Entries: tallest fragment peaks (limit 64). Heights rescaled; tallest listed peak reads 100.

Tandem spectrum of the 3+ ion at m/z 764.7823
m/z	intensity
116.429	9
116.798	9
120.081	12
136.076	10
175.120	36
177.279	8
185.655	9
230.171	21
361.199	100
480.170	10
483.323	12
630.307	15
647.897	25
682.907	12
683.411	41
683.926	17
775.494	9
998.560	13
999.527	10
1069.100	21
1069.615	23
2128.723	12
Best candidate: (+304.21)-K(+304.21)VELSEALALGPDWR
Estimated confidence: probable
Elemental formula: C92[13C]14H172N22[15N]4O29
Matched intensity: 58%
Bond coverage: 7 of 14
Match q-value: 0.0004
Observed mass: 2291.325 Da
Explained peaks:
y1: 175.120
y2: 361.199
b3++: 483.323
y5: 630.307
b6++: 647.897
b7++: 683.411
b9++: 775.494
y9: 998.560

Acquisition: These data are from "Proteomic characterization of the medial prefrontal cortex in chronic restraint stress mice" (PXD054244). The biological material was derived from Mus musculus. Protein cleavage by trypsin. Acquisition was done on Orbitrap Fusion Lumos.